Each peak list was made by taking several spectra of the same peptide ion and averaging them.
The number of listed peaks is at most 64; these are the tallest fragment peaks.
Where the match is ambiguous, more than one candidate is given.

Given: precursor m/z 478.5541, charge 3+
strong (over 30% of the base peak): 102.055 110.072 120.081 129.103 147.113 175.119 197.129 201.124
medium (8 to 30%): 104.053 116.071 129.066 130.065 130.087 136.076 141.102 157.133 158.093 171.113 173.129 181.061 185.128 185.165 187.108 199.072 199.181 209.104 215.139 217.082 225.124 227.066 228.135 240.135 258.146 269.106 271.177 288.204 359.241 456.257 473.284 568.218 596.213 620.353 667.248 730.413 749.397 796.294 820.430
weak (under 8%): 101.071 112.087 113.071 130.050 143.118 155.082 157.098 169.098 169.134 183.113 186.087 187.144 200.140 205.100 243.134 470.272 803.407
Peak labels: y1 = 175.119 | y2 = 288.204 | y3 = 359.241 | y4 = 473.284 | y5 = 620.353 | y6 = 749.397 | y7 = 820.430 | y1-NH3 = 158.093 | y2-NH3 = 271.177 | y4-NH3 = 456.257 | y7-NH3 = 803.407 | b2-H2O = 227.066 | b5-H2O = 596.213 | b6-H2O = 667.248 | b7-H2O = 796.294 | a1 = 102.055 | a2 = 217.082 | int. AL-CO = 157.133 | int. AL = 185.128 | int. NA = 186.087 | int. HA = 209.104 | int. MH = 269.106 | imm(M) = 104.053 | imm(H) = 110.072 | imm(R-NH3) = 112.087 | imm(F) = 120.081
Potential peptides:
1. EDTMHAEFNALR, 0.99
Modified residues: none
Calculated monoisotopic mass: 1432.6405 Da
Bond coverage: 7 of 11
Protein: HTH-type transcriptional regulator MalT (malT, P06993)
Protein positions: 444-455
Species: Escherichia coli

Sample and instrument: The sample originates from Escherichia coli. Fragmentation type: HCD.